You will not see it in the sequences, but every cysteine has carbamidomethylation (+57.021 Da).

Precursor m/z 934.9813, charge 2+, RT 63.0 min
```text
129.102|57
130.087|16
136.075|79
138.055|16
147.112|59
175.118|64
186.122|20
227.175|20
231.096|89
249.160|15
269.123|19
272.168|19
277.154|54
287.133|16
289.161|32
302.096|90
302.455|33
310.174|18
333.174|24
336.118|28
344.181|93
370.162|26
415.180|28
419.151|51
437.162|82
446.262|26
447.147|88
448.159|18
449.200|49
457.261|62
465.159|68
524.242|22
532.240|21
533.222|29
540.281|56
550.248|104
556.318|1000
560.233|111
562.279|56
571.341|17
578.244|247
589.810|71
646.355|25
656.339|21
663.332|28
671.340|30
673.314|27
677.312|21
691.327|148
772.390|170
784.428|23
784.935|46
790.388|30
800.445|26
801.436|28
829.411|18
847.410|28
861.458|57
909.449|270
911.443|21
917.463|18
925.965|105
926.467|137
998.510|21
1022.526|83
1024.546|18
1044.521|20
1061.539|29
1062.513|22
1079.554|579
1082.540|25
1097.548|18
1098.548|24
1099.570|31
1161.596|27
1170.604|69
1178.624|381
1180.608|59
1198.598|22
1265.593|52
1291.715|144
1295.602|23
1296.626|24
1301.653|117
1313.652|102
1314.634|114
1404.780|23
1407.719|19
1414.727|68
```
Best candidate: EGDYLIVGLHTDPAVNR (confidence 0.99)
Modifications: none
Molecular formula: C82H129N23O27
Precursor error: +2.8 ppm
Share of listed intensity explained: 76%
Bonds covered: 12 of 16
Source protein: ethanolamine-phosphate cytidylyltransferase (100117898, A0A7M7G492)
Protein positions: 225-241
Organism: Nasonia vitripennis
Observed mass: 1867.948 Da
Assigned peaks:
y5+ 556.318
y10+ 1079.554
y11+ 1178.624
y8+ 909.449
b5+ 578.244
y7+ 772.390
b6+ 691.327
y12+ 1291.715
precursor-NH3++ 926.467
b5-H2O+ 560.233
precursor-H2O++ 925.965
a5+ 550.248
b12+ 1313.652
b3+ 302.096
b4-H2O+ 447.147
y9+ 1022.526
a4+ 437.162
immonium Y 136.075
y11++ 589.810
a11+ 1170.604
b4+ 465.159
y1+ 175.118
b11-H2O+ 1180.608
y16-H2O++ 861.458
y10++ 540.281
internal YL 277.154
internal GDYL 449.200
y2+ 289.161
y6+ 671.340
b7+ 790.388
y10-H2O+ 1061.539
a6+ 663.332
internal GDY 336.118
b8+ 847.410
b6-H2O+ 673.314
y11-NH3+ 1161.596
y12++ 646.355
b10+ isotope 1098.548
b12-H2O+ 1295.602
y13+ 1404.780
y14++ 784.428
b11+ 1198.598
y10-NH3+ 1062.513
internal LI 227.175
b10+ 1097.548
b8-H2O+ 829.411
internal YL-CO 249.160

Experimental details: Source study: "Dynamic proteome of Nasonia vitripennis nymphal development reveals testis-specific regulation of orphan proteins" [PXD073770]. The biological material was derived from Nasonia vitripennis. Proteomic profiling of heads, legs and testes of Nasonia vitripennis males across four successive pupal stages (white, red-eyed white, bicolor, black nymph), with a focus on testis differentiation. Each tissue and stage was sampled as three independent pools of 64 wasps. Cleaved with trypsin. Acquired on Q Exactive HF.